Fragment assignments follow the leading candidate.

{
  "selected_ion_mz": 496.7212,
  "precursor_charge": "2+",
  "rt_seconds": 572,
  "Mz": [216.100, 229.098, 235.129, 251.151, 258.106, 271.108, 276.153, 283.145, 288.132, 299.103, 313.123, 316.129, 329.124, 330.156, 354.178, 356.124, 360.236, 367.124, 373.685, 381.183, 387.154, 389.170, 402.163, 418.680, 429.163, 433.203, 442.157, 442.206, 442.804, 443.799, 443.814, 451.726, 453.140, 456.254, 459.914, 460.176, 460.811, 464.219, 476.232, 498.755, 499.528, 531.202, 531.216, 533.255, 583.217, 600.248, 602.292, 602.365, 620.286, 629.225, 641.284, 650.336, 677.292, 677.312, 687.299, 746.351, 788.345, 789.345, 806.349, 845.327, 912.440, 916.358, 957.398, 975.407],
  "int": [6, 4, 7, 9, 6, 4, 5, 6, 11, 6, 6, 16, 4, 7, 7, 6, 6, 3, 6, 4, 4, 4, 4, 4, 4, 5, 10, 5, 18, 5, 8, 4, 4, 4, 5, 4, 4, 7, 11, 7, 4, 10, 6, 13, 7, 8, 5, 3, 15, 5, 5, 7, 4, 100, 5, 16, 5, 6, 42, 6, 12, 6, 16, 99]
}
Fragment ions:
276.153 → y2 +EK
476.232 → y4 +EA
533.255 → y5 +G
620.286 → y6 +S
677.312 → y7 +G
806.349 → y8 +E
316.129 → b2 +WE
460.176 → b4 +GS
330.156 → y7-18^2
788.345 → y8-18
288.132 → a2
258.106 → internal GEA
Shortlist:
- WEGSGEAEK (99%)
Modified residues: none; Chemical formula: C42H61N11O17; Error: +3.2 ppm; Intensity explained: 36%; Bond coverage: 6 of 8; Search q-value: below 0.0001

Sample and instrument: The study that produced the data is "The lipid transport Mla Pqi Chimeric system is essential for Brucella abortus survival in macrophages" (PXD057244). Species of origin: Brucella abortus. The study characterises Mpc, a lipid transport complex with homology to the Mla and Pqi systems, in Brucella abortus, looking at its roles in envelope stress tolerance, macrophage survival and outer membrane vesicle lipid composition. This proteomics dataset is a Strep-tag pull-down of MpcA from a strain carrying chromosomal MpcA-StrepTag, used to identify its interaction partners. Sample details: material: cell lysate; extract: Strep-tag affinity pull-down of MpcA (MagStrep XT beads). For digestion, trypsin was used. The instrument in this experiment was timsTOF Pro.